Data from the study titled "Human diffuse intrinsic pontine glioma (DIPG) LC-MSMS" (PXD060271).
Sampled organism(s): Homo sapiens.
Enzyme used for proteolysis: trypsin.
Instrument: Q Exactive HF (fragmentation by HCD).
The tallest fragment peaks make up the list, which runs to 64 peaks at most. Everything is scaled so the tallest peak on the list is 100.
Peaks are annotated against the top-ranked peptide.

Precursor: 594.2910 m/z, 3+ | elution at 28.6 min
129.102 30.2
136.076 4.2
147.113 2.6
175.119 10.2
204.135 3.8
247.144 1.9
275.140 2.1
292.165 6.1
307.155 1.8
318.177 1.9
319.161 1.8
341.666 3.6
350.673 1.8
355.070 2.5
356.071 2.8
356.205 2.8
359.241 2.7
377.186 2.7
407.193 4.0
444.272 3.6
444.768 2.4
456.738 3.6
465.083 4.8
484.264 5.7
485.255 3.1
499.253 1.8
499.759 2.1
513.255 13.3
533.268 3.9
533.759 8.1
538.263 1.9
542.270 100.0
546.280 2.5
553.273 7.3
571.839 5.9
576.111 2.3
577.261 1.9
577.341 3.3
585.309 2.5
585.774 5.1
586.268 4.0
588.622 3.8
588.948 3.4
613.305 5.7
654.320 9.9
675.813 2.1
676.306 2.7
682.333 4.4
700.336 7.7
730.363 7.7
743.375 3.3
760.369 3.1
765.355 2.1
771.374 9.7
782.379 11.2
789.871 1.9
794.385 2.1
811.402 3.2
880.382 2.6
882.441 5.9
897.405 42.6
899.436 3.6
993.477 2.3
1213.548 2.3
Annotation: 129.102 (y1-H2O+), 771.374 (b7+), 700.336 (b6+), 882.441 (y8+), 484.264 (b4+), 613.305 (b5+), 682.333 (b6-H2O+), 588.622 (precursor-NH3+++), 204.135 (y2+), 899.436 (b8+), 341.666 (b6-H2O++), 743.375 (a7+), 811.402 (y7+), 356.205 (b3+), 377.186 (b7-H2O++), 147.113 (y1+), 585.309 (a5+), 993.477 (y9-NH3+), 1213.548 (b11+), 794.385 (y7-NH3+), 675.813 (b12++), 318.177 (y3+), 350.673 (b6++), 307.155 (b5++)
Best hit: RAQQESAQAENHLNGK
P(correct): 90%
Calculated monoisotopic mass: 1779.8612 Da | Explained intensity: 27% | Cleavages seen: 12 of 15 | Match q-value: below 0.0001 | Protein match: Intraflagellar transport protein 43 homolog (IFT43, Q96FT9) | Protein positions: 25-40 | Species: Homo sapiens | Precursor neutral mass: 1779.851 Da | Order not fixed by the main ion series: R1-Q3, E10-N11